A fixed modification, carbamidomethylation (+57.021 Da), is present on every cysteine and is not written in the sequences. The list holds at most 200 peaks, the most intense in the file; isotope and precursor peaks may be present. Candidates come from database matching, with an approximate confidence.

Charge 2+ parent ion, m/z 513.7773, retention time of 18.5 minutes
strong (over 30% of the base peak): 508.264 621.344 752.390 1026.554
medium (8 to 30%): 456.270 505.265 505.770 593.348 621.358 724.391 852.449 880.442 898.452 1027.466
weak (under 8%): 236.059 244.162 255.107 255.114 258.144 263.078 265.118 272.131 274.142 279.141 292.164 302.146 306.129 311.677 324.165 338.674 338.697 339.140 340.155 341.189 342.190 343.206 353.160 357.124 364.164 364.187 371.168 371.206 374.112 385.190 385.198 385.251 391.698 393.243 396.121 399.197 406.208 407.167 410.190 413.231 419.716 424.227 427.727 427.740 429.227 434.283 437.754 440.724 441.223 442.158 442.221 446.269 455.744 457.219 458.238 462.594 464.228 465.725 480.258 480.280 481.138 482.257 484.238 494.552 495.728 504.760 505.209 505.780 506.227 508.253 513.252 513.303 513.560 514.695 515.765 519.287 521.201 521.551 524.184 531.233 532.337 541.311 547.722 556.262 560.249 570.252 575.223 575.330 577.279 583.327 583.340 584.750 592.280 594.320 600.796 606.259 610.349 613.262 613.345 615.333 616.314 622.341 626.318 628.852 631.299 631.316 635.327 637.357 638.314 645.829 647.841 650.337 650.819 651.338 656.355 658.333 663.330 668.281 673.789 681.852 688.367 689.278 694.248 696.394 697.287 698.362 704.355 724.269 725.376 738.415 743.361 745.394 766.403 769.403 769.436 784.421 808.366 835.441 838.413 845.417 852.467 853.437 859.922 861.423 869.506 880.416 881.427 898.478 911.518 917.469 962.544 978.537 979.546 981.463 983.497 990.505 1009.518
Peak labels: y3 406.208, y4 519.287, y5 656.355, y7 911.518, y7²⁺ 456.270, b2 272.131, b3 371.206, b4 508.264, b5 621.344, b6 752.390, b7 880.442, b7²⁺ 440.724, y2-NH3 258.144, b2-NH3 255.114, a3 343.206, a5 593.348, a6 724.391, a7 852.449, precursor-NH3²⁺ 505.265, precursor 1026.554, b7²⁺ M+1 441.223, precursor-NH3²⁺ M+1 505.770
Top candidate: DRVHLMQK
Confidence: 0.99
Modified residues: none
Elemental formula: C43H75N15O12S
Mass error: -3.9 ppm
Explained intensity: 42%
Bond coverage: 7 of 7
Precursor neutral mass: 1025.540 Da

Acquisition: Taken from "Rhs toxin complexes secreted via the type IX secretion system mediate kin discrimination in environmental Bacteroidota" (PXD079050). Origin (species): Chryseobacterium nematophagum. Recorded for this sample: material: culture supernatant (secreted proteins); time: overnight culture; extract: TCA precipitation. The digestion used trypsin. Instrument for these spectra: timsTOF HT.